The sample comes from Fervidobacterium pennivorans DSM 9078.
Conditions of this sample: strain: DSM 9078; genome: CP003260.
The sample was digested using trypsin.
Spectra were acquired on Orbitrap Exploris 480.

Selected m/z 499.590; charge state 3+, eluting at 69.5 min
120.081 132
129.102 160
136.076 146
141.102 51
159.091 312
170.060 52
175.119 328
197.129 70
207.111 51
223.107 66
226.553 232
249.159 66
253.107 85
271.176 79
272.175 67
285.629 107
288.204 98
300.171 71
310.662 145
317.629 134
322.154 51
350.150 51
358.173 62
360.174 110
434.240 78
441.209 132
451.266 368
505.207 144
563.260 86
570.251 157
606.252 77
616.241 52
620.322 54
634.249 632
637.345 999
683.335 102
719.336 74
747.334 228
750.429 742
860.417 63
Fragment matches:
136.076: Imm-Y
159.091: Imm-W
175.119: y1
253.107: b5++
271.176: y2-NH3
272.175: internal IW-CO
288.204: y2
300.171: internal IW
310.662: y4-NH3++
317.629: b6++
322.154: internal WY-CO
350.150: internal WY
358.173: b4
434.240: y3-NH3
441.209: b5-CH4SO
451.266: y3
505.207: b5
570.251: b6-CH4SO
606.252: a6
616.241: b6-H2O
620.322: y4-NH3
634.249: b6
637.345: y4
683.335: b7-CH4SO
719.336: a7
747.334: b7
750.429: y5
860.417: b8
Candidate: KDGGM(ox)EIIWYLR (confidence 99%)
PTMs: oxidation on M5; Molecular formula: C68H105N17O19S; Calculated monoisotopic mass: 1495.7493 Da; Intensity explained: 82%; Bonds covered: 8 of 11; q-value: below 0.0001; Organism: Fervidobacterium pennivorans; Neutral mass: 1495.748 Da; Specificity: one end was not made by the enzyme